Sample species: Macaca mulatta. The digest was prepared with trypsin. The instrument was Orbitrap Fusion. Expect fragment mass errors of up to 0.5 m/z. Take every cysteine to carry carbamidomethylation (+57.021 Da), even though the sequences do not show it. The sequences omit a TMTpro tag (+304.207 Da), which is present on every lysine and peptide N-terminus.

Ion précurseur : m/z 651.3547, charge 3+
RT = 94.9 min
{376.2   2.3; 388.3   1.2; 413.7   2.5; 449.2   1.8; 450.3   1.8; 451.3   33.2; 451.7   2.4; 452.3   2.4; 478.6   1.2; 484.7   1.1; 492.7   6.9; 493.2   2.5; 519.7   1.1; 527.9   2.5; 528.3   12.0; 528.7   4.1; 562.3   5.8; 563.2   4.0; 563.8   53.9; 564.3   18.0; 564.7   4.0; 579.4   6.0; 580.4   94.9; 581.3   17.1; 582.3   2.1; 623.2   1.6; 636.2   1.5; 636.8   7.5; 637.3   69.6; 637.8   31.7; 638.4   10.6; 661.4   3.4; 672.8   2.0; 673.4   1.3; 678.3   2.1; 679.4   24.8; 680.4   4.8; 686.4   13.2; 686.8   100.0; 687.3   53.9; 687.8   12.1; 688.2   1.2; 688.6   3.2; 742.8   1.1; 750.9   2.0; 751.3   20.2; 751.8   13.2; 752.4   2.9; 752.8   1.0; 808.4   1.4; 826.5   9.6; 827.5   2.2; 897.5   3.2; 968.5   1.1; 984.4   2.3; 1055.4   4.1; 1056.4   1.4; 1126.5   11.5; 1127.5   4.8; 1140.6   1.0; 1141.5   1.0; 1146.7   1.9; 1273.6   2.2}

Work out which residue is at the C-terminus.
Lysine, written K.

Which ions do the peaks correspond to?
mz,ion
451.3,y1 +K
580.4,y2 +E
679.4,y3 +V
826.5,y4 +F
413.7,y4++
897.5,y5 +A
968.5,y6 +A
672.8,y9++ +DNF
984.4,b6
492.7,b6++
1055.4,b7 +A
528.3,b7++
1126.5,b8 +A
563.8,b8++
1273.6,b9 +F
637.3,b9++
686.8,b10++ +V
751.3,b11++ +E
562.3,y2-H2O
661.4,y3-H2O
581.3,y2 isotope
680.4,y3 isotope
827.5,y4 isotope
1056.4,b7 isotope
1127.5,b8 isotope

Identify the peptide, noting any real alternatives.
GVM(ox)DNFAAFVEK
Probability correct: 0.99